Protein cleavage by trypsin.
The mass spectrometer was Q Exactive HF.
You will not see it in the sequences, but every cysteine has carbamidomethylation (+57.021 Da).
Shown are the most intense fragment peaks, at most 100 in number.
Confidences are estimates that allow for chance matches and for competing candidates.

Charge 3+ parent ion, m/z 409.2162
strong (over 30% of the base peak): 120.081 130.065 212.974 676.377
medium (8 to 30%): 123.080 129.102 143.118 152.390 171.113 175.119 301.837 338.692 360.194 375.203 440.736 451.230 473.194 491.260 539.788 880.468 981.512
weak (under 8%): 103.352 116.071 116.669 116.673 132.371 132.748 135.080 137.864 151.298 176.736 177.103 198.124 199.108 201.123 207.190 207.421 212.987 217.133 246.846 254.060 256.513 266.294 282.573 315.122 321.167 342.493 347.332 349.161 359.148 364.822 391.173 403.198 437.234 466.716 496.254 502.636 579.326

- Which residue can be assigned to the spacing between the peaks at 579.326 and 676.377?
  The residue matching the gap of 97.051 is proline (P), residue mass 97.053.

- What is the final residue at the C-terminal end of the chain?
  Arginine (R).

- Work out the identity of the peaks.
  175.119 -> y1 +R, 451.230 -> y3 +FE, 579.326 -> y4 +K, 676.377 -> y5 +P, 338.692 -> y5^2+, 880.468 -> y7 +GF, 440.736 -> y7^2+, 981.512 -> y8 +T, 491.260 -> y8^2+, 539.788 -> y9^2+ +P, 360.194 -> y9^3+, 403.198 -> b4, 217.133 -> a2, 375.203 -> a4, 171.113 -> internal PT-CO, 199.108 -> internal PT, 120.081 -> imm. F

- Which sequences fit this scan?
  FPTGFPKFER
How sure: near certain